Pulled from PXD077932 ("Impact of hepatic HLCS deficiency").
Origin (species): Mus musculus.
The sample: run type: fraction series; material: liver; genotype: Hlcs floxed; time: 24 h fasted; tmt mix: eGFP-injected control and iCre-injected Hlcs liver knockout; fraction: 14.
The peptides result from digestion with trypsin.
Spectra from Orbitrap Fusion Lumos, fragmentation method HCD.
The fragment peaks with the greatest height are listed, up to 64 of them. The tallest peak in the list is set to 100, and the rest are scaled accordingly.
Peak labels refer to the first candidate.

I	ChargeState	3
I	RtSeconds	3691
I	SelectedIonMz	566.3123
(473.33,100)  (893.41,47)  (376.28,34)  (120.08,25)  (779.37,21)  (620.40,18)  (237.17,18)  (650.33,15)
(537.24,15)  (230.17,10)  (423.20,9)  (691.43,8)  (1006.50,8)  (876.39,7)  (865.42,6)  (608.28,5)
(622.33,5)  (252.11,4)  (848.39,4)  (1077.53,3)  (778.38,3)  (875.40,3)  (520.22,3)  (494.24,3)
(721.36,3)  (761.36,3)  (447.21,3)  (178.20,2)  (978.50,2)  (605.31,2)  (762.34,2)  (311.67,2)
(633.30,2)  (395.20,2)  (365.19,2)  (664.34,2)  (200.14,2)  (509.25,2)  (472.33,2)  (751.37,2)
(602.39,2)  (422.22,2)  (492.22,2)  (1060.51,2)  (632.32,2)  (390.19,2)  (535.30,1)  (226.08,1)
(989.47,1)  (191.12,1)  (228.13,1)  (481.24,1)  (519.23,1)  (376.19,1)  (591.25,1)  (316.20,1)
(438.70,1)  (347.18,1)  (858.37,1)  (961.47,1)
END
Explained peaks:
120.08,imm. F
200.14,int NL-CO
228.13,int NL
230.17,cleaved tag
237.17,y2²⁺
252.11,int HN
365.19,int IHN
376.28,y1
390.19,b7²⁺
395.20,a4
422.22,int GIHN
423.20,b4
438.70,b8-NH3²⁺
447.21,b8²⁺
473.33,y2
494.24,int HNLE
509.25,a5
519.23,b5-H2O
520.22,b5-NH3
537.24,b5
602.39,y3-H2O
620.40,y3
622.33,a6
632.32,b6-H2O
633.30,b6-NH3
650.33,b6
691.43,y4
751.37,a7
761.36,b7-H2O
762.34,b7-NH3
779.37,b7
865.42,a8
875.40,b8-H2O
876.39,b8-NH3
893.41,b8
978.50,a9
989.47,b9-NH3
1006.50,b9
1060.51,b10-NH3
1077.53,b10
Sequence: DGIHNLENIAFPK[TMT6plex]
P(correct): 99%
Alternative assignments: n/a
Mods: a TMT 6/10/11-plex tag on K13; Molecular formula: C74[13C]4H122N19[15N]O22; Calculated monoisotopic mass: 1695.9147 Da; Mass error: +0.2 ppm; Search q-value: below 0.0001; Protein: Proteasome subunit beta type-2 (Psmb2, Q9R1P3); Protein's organism: Mus musculus; Observed mass: 1695.915 Da